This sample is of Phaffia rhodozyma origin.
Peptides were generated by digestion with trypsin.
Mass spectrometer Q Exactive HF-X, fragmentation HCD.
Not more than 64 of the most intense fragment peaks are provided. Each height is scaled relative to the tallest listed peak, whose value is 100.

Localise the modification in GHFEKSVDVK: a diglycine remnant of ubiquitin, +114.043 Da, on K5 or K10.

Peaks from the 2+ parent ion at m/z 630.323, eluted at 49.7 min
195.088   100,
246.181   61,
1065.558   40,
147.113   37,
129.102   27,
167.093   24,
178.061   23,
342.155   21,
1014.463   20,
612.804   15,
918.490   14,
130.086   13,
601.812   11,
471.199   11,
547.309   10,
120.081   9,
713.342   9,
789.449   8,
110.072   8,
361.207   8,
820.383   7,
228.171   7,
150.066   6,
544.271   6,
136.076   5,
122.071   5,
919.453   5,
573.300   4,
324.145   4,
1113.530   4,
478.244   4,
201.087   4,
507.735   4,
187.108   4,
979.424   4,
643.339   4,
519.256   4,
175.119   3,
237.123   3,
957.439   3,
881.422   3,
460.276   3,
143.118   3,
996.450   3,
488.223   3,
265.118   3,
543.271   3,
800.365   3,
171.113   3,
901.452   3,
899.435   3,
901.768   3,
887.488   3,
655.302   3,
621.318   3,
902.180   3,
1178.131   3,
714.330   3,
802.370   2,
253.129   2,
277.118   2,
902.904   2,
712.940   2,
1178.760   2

GHFEK[GG]SVDVK, with K5 as the site. There is a fit between y1 at 147.113, y2 at 246.181 and b8 at 1014.463 and K5, and none between y1 at 147.113, y2 at 246.181 and b8 at 1014.463 and K10.

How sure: very strong
Peak annotations: imm(H) 110.072, imm(F) 120.081, y1-H2O 129.102, y1-NH3 130.086, y1 147.113, a2 167.093, SV internal 187.108, b2 195.088, y2-H2O 228.171, y2 246.181, FE internal 277.118, b3-H2O 324.145, b3 342.155, y3 361.207, y4 460.276, b4 471.199, b8²⁺ 507.735, FEK[GG] internal 519.256, K[GG]SVD internal 544.271, y5 547.309, y9²⁺ 601.812, precursor-H2O²⁺ 621.318, b5 713.342, y6 789.449, b6 800.365, b7-H2O 881.422, b7 899.435, y7 918.490, b8-H2O 996.450, b8 1014.463, y8 1065.558, b9 1113.530